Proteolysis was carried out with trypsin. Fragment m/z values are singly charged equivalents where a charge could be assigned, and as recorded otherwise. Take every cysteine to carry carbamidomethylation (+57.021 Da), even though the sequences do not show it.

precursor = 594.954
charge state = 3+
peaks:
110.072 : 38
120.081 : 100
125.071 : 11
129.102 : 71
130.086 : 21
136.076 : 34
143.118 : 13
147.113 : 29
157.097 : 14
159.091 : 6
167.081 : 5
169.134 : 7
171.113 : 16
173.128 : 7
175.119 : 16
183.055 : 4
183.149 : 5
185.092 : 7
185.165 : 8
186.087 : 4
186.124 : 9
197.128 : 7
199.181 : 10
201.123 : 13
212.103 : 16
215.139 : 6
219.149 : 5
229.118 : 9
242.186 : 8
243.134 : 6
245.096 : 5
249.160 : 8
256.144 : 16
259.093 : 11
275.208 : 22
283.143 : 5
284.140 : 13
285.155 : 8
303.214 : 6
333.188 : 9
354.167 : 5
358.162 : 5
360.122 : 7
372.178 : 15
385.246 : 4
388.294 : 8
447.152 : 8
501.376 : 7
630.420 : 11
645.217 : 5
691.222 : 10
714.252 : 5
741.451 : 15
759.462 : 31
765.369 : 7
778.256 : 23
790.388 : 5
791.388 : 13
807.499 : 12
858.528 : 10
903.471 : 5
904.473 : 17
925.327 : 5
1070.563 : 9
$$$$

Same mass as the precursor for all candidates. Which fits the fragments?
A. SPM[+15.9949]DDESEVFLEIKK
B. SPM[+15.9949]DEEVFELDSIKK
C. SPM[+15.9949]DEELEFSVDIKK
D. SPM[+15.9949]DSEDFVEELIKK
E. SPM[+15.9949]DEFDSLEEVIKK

Chosen: D (SPM[+15.9949]DSEDFVEELIKK). Matched b and y ions per candidate: 8 for A, 5 for B, 5 for C, 11 for D and 7 for E.

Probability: 99%
Ions assigned:
120.081,imm F
129.102,y1-H2O
759.462,y6
147.113,y1
778.256,b7
275.208,y2
130.086,y1-NH3
372.178,int(EEL)
741.451,y6-H2O
157.097,a2
630.420,y5
691.222,int(PM[+15.9949]DSED)
858.528,y7
447.152,b4
388.294,y3
360.122,int(PM[+15.9949]D)
501.376,y4
185.092,b2
358.162,int(VEE)
925.327,b8
354.167,int(EEL-H2O)
645.217,b6-H2O
167.081,b2-H2O